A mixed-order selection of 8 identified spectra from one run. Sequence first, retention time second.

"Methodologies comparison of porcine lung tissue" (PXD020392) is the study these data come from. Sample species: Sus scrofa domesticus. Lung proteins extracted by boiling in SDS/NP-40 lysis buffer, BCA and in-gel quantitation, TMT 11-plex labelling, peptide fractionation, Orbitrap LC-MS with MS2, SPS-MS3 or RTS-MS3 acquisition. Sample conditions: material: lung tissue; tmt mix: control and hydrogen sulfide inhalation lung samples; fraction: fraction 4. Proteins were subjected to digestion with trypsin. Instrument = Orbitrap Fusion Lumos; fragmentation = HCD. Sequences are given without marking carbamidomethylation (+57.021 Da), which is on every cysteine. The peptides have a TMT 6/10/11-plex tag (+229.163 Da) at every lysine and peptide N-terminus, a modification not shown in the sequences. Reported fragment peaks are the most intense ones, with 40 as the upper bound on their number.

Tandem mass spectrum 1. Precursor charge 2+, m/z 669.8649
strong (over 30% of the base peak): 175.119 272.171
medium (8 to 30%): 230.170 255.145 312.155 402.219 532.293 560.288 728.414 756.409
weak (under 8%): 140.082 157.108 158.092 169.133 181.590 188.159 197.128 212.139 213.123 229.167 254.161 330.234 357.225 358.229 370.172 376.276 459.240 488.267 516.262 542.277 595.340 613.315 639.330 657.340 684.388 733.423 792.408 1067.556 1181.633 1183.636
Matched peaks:
ion	m/z
y1	175.119
y2	272.171
b2	402.219
b3	459.240
b4	560.288
b5	657.340
b6	756.409
b9	1067.556
y1-H2O	157.108
y1-NH3	158.092
y2-H2O	254.161
y2-NH3	255.145
y3-NH3	370.172
b4-H2O	542.277
b5-H2O	639.330
a4	532.293
a6	728.414
int(PV-CO)	169.133
int(PV)	197.128
int(PVD)	312.155
cleaved tag	230.170
Rank 1: GDGTPVPVDPR 99%
Recorded at 69.4 min

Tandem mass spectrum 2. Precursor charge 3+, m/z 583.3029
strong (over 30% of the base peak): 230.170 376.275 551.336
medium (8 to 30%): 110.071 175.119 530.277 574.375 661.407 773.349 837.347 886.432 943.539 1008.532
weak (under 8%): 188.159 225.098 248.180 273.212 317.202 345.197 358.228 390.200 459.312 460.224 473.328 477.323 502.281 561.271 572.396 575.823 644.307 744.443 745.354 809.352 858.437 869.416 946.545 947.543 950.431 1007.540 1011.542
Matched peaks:
ion	m/z
y1	376.275
y2	477.323
y3	574.375
y4	661.407
b1	345.197
b2	460.224
b3	561.271
b5	837.347
b6	950.431
y2-H2O	459.312
b4-CH4SO	644.307
b5-CH4SO	773.349
b6-CH4SO	886.432
a1	317.202
a5	809.352
H immonium	110.071
cleaved tag	230.170
Rank 1: DDTM(ox)ELHSPTK 99%
Recorded at 62.4 min

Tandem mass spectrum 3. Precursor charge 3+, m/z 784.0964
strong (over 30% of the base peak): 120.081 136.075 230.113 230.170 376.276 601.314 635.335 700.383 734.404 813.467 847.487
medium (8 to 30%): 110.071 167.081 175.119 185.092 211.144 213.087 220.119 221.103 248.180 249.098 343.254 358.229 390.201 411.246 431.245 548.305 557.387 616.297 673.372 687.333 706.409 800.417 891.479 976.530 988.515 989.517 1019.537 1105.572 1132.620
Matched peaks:
ion	m/z
y1	175.119
y3	411.246
y4	548.305
y7	891.479
y8	1019.537
y9	1132.620
b1	358.229
b3	601.314
b4	700.383
b5	813.467
b6	976.530
b7	1105.572
y16-NH3²⁺	988.515
H immonium	110.071
Y immonium	136.075
cleaved tag	230.170
Rank 1: QQDVIYELIQTELHHVR 99%
Recorded at 152.7 min

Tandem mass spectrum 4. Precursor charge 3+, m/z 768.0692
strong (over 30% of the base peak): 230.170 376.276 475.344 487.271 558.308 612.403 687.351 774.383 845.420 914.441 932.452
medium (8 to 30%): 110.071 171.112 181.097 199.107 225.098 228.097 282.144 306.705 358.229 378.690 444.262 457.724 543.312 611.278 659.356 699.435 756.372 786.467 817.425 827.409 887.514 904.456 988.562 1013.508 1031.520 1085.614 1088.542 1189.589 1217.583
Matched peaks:
ion	m/z
y1	376.276
y2	475.344
y3	612.403
y3²⁺	306.705
y4	699.435
y5	786.467
y6	887.514
y6²⁺	444.262
y7	988.562
y8	1085.614
y8²⁺	543.312
b1	358.229
b2	487.271
b3	558.308
b4	687.351
b5	774.383
b6	845.420
b7	932.452
b8	1031.520
b9	1088.542
b10	1217.583
b5-H2O	756.372
b6-H2O	827.409
b8-H2O	1013.508
a4	659.356
a6	817.425
a7	904.456
a10	1189.589
int(PT-CO)	171.112
int(PT-H2O)	181.097
int(PT)	199.107
int(SH)	225.098
int(PTTSSH)	611.278
H immonium	110.071
cleaved tag	230.170
Rank 1: QEAESASVGEPTTSSHVK 99%
Recorded at 62.1 min

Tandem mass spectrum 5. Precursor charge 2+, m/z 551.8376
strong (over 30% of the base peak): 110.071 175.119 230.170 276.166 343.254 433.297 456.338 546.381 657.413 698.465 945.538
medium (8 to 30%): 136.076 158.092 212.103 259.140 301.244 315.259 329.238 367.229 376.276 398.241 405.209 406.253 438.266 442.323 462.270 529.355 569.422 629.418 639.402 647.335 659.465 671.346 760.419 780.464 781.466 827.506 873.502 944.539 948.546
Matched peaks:
ion	m/z
y1	175.119
y2	276.166
y3	405.209
y5	647.335
y6	760.419
b1	343.254
b2	456.338
b3	569.422
b4	698.465
b5	827.506
y1-NH3	158.092
y2-NH3	259.140
a1	315.259
cleaved tag	230.170
Rank 1: LIIEETR 99%
Recorded at 89.8 min

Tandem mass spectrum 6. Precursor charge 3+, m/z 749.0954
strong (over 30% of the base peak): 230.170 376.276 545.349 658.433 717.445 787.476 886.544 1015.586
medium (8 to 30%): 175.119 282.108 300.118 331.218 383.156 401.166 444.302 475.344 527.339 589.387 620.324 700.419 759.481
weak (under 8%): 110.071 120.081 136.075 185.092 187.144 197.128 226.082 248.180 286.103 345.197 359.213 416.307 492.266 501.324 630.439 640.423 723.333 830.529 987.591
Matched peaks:
ion	m/z
y1	376.276
y2	475.344
y3	589.387
b1	331.218
b2	444.302
b3	545.349
b4	658.433
b5	787.476
b6	886.544
b7	1015.586
y4-H2O	700.419
b3-H2O	527.339
b4-H2O	640.423
a2	416.307
a4	630.439
a5	759.481
a7	987.591
int(PS)	185.092
cleaved tag	230.170
Rank 1: TITLEVEPSNTIENVK 99%
Recorded at 131.7 min

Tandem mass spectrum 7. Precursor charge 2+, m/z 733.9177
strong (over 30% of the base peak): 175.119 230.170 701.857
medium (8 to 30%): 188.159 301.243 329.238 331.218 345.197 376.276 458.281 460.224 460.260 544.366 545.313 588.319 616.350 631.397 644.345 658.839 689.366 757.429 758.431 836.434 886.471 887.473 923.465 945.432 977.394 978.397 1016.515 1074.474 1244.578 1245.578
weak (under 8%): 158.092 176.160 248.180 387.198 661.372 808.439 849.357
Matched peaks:
ion	m/z
y1	376.276
y3	544.366
y4	631.397
b1	331.218
b2	460.260
b3	588.319
b4	689.366
b5	836.434
b6	923.465
a4	661.372
a5	808.439
cleaved tag	230.170
Rank 1: TEQTFSPAK 99%
Recorded at 74.7 min

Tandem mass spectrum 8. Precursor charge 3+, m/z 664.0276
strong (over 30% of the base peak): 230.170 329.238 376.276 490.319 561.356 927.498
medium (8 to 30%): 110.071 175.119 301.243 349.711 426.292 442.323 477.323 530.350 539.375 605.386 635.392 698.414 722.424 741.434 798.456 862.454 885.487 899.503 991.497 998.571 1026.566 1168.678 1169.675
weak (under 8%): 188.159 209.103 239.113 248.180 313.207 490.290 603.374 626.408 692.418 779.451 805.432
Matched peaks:
ion	m/z
y1	376.276
y2	490.319
y3	561.356
y4	698.414
y4²⁺	349.711
b2	490.290
b3	603.374
b5	805.432
b6	862.454
b7	991.497
b2-CH4SO	426.292
b3-CH4SO	539.375
b4-CH4SO	626.408
b5-CH4SO	741.434
b6-CH4SO	798.456
b7-CH4SO	927.498
b8-CH4SO	1026.566
H immonium	110.071
cleaved tag	230.170
Rank 1: M(ox)LLSDGEVTTHANK 99%
Probably mixed in: VLYSSATK, 2+, precursor 663.90. Ions: b2 442.323, y2 477.323, b3 605.386, y4 635.392, b4 692.418, y5 722.424, b5 779.451, y6 885.487, y7 998.571
Recorded at 83.0 min